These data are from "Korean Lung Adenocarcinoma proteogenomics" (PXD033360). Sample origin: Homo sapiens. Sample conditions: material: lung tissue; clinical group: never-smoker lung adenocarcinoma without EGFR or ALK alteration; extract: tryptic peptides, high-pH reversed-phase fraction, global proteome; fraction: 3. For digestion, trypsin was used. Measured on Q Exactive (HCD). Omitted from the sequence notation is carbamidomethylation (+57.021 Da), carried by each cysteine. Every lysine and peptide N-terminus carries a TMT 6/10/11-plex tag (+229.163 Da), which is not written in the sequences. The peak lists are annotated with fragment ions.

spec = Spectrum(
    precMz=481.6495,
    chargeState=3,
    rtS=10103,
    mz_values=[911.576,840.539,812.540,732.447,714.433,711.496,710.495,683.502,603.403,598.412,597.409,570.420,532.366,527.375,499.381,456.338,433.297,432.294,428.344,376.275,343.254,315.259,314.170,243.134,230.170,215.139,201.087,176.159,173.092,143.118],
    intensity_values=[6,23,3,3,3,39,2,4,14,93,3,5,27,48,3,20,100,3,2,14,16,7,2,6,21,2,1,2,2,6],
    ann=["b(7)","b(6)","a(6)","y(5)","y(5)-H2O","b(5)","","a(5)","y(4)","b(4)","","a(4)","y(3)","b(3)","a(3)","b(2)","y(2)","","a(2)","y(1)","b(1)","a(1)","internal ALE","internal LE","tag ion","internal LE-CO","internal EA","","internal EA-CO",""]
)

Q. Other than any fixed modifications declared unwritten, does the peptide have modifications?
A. No, none to report.

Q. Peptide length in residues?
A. 10 residues.

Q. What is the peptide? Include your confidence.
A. ILAALEAVGK (very strong, 99%)